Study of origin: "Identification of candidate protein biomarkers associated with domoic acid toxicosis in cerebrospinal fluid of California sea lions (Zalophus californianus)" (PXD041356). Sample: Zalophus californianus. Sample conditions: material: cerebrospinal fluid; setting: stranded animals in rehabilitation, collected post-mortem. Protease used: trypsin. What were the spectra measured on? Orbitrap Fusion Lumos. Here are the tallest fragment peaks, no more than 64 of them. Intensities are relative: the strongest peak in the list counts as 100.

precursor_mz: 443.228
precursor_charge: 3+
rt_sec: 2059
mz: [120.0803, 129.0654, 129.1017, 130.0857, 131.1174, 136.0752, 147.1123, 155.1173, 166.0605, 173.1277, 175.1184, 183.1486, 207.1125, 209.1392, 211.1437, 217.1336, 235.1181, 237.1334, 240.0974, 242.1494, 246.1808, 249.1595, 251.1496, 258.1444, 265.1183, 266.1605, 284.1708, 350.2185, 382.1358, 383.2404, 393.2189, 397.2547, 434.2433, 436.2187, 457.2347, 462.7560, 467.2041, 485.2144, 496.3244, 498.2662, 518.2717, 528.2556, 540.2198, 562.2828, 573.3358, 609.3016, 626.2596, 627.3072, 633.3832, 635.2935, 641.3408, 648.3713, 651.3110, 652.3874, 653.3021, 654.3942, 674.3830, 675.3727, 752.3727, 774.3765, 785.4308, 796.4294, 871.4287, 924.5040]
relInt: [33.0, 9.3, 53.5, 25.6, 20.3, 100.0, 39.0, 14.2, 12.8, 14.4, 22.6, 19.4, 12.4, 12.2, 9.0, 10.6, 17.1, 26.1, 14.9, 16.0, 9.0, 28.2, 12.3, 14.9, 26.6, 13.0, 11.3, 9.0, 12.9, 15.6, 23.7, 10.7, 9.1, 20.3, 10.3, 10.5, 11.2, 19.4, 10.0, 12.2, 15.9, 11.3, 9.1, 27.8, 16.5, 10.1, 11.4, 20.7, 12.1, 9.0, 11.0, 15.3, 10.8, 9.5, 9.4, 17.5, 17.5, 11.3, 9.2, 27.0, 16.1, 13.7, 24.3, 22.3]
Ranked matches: {"LQQSPFEDHVK": "confident, 99%"}
Modified residues: none
Backbone bonds with an ion: 8 of 10
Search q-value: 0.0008
Protein match: Albumin (ALB, A0A6J2DJK1)
Protein positions: 55-65
Species: Zalophus californianus
Precursor neutral mass: 1326.662 Da
Stretches of unproven order: L1-Q2, Q3-S4
Matched peaks:
120.0803: imm(F)
129.1017: y1-H2O
130.0857: y1-NH3
147.1123: y1
242.1494: b2
246.1808: y2
382.1358: internal EDH
383.2404: y3
436.2187: y7^2
457.2347: b4
498.2662: y4
609.3016: y5-H2O
626.2596: internal PFEDH
627.3072: y5
774.3765: y6
871.4287: y7